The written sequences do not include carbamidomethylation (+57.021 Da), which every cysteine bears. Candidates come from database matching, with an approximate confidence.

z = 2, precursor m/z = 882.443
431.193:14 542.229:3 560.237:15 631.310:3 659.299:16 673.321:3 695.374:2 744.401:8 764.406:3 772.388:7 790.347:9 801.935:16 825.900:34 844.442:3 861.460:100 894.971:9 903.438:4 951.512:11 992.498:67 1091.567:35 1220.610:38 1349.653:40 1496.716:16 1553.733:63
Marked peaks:
  764.406 y7
  861.460 y8 +P
  992.498 y9 +M
  1091.567 y10 +V
  1220.610 y11 +E
  1349.653 y12 +E
  1496.716 y13 +F
  1553.733 y14 +G
  825.900 y15^2 +P
  673.321 b6
  772.388 b7 +V
  431.193 int PGFE
  560.237 int PGFEE
Best match: IPGFEEVMPGLNFGTR
Posterior probability: 0.99
Chemical formula: C80H122N20O23S
Calculated monoisotopic mass: 1762.8712 Da
Share of listed intensity explained: 84%
Bonds covered: 9 of 15
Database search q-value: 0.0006
Order not shown by the fragments: G10-R16

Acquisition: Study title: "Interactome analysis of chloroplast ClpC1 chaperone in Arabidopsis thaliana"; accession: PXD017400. Sampled organism(s): Arabidopsis thaliana. Experimental condition: material: rosette leaf, StrepTactin affinity eluate. enzyme=trypsin. Measured on Q Exactive.